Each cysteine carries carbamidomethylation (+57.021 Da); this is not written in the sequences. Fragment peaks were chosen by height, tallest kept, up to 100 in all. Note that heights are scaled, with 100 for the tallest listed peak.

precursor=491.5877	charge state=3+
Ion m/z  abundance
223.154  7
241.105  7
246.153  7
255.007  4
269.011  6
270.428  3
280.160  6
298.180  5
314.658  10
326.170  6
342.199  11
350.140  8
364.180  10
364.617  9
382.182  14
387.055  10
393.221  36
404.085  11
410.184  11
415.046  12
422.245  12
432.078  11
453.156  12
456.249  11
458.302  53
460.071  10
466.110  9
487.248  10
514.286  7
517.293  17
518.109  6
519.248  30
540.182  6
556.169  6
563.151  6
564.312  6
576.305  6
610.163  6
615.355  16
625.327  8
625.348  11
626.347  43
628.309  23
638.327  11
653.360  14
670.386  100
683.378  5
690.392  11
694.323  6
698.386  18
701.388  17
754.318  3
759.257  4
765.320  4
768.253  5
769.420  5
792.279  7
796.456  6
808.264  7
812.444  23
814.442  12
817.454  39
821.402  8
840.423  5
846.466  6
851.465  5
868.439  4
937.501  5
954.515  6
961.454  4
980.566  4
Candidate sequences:
1. HLMHHFPDLLGR, probability 90%
Modifications: none | Intensity explained: 26% | Backbone bonds with an ion: 3 of 11 | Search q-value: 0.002 | From protein: Maestro heat-like repeat-containing protein family member 1 (Mroh1, E0CZ22) | Protein positions: 1555-1566 | Measured neutral mass: 1471.741 Da | Stretches of unproven order: H1-H4, P7-R12
Peak labels: 670.386: y6 | 817.454: y7 | 954.515: y8 | 519.248: b4 | 653.360: y6-17 | 364.180: b3-18 | 223.154: a2 | 326.170: int PDL | 342.199: int DLL

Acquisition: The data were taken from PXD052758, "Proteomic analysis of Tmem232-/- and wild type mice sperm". Species sampled: Mus musculus. Conditions of this sample: material: sperm from caudal epididymis; time: 8 weeks old; multiplexed genotypes: Tmem232 knockout and wild type. The protease used was trypsin. Source instrument: timsTOF Pro. The software merged each recognised isotope cluster into one peak at charge 1.